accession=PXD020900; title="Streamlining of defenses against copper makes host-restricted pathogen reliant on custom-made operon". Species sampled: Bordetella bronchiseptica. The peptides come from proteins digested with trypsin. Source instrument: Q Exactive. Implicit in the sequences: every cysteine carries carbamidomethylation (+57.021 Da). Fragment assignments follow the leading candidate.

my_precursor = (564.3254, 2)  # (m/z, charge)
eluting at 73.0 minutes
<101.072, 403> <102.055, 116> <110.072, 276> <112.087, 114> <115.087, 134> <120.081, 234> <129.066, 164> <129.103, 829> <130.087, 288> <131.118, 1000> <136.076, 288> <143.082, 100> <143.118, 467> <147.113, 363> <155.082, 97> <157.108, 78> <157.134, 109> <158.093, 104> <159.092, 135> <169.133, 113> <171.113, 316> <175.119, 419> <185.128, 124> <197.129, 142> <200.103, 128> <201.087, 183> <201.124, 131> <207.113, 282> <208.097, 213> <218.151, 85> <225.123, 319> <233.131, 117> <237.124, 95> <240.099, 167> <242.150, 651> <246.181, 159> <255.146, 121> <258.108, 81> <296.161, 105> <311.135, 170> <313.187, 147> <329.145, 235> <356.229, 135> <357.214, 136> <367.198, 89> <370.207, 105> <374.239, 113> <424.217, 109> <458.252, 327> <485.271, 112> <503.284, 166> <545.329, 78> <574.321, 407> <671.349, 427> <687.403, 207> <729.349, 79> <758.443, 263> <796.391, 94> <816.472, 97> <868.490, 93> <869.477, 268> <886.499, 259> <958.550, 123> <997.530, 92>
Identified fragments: 147.113 y1 +K, 246.181 y2 +V, 374.239 y3 +Q, 503.284 y4 +E, 574.321 y5 +A, 687.403 y6 +L, 758.443 y7 +A, 886.499 y8 +Q, 242.150 b2 +LQ, 370.207 b3 +Q, 129.103 y1-18, 130.087 y1-17, 356.229 y3-18, 357.214 y3-17, 485.271 y4-18, 868.490 y8-18, 869.477 y8-17, 997.530 y9-17, 225.123 b2-17, 424.217 b4-17, 311.135 AEQ-18 internal, 313.187 QAL internal, 329.145 AEQ internal, 101.072 imm(Q), 102.055 imm(E)
Possible sequences:
1) LQQALAEQVK, high
PTMs: none | Molecular formula: C49H86N14O16 | Mass error: +1.4 ppm | Intensity explained: 45% | Backbone bonds with an ion: 8 of 9 | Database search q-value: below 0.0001 | Organism: Bordetella bronchiseptica